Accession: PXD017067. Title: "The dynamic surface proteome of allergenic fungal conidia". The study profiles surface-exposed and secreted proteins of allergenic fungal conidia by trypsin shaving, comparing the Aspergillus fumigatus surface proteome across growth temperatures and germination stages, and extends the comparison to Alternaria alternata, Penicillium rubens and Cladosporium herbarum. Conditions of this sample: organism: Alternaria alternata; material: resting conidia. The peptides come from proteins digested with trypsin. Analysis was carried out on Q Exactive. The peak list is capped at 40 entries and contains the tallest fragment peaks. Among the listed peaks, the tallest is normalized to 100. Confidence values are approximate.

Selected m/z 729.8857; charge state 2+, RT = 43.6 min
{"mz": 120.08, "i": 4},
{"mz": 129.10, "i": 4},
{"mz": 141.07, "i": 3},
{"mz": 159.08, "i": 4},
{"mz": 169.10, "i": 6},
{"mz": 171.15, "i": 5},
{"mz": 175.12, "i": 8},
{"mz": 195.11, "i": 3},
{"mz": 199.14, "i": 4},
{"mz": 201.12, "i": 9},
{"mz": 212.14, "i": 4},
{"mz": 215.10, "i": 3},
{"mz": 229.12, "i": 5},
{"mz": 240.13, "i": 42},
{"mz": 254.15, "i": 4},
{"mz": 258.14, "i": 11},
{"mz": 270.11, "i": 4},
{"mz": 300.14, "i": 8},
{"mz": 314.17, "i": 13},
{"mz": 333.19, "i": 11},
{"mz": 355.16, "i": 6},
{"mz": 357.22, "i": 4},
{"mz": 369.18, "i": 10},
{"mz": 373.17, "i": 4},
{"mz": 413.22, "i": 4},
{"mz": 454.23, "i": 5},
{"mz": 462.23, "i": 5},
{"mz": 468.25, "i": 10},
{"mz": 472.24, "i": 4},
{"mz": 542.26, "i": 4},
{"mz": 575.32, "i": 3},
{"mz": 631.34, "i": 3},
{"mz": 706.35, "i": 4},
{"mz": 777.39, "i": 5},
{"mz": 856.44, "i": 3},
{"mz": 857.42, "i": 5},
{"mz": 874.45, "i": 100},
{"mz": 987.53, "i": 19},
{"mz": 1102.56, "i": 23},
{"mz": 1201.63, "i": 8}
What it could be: {"GTVVDIPAMIEASR": 0.99}
Modifications: none
Calculated mass: 1457.7548 Da
Precursor error: +1.4 ppm
Backbone bonds with an ion: 11 of 13
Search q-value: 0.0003
Protein match: 2-oxoglutarate reductase (AA0117_g3989, A0A177DL90)
Position in protein: 303-316
Order taken from the database: G1-T2, A12-S13
Annotation:
{"mz": 120.08, "i": 4} (?),
{"mz": 129.10, "i": 4} (?),
{"mz": 141.07, "i": 3} (b2-H2O),
{"mz": 159.08, "i": 4} (b2),
{"mz": 169.10, "i": 6} (PA internal),
{"mz": 171.15, "i": 5} (VV-CO internal),
{"mz": 175.12, "i": 8} (y1),
{"mz": 195.11, "i": 3} (?),
{"mz": 199.14, "i": 4} (VV internal),
{"mz": 201.12, "i": 9} (TV internal),
{"mz": 212.14, "i": 4} (?),
{"mz": 215.10, "i": 3} (VD internal),
{"mz": 229.12, "i": 5} (DI internal),
{"mz": 240.13, "i": 42} (b3-H2O),
{"mz": 254.15, "i": 4} (?),
{"mz": 258.14, "i": 11} (b3),
{"mz": 270.11, "i": 4} (?),
{"mz": 300.14, "i": 8} (PAM internal),
{"mz": 314.17, "i": 13} (VVD internal),
{"mz": 333.19, "i": 11} (y3),
{"mz": 355.16, "i": 6} (?),
{"mz": 357.22, "i": 4} (b4),
{"mz": 369.18, "i": 10} (?),
{"mz": 373.17, "i": 4} (?),
{"mz": 413.22, "i": 4} (IPAM internal),
{"mz": 454.23, "i": 5} (b5-H2O),
{"mz": 462.23, "i": 5} (y4),
{"mz": 468.25, "i": 10} (?),
{"mz": 472.24, "i": 4} (b5),
{"mz": 542.26, "i": 4} (PAMIE internal),
{"mz": 575.32, "i": 3} (y5),
{"mz": 631.34, "i": 3} (?),
{"mz": 706.35, "i": 4} (y6),
{"mz": 777.39, "i": 5} (y7),
{"mz": 856.44, "i": 3} (y8-H2O),
{"mz": 857.42, "i": 5} (y8-NH3),
{"mz": 874.45, "i": 100} (y8),
{"mz": 987.53, "i": 19} (y9),
{"mz": 1102.56, "i": 23} (y10),
{"mz": 1201.63, "i": 8} (y11)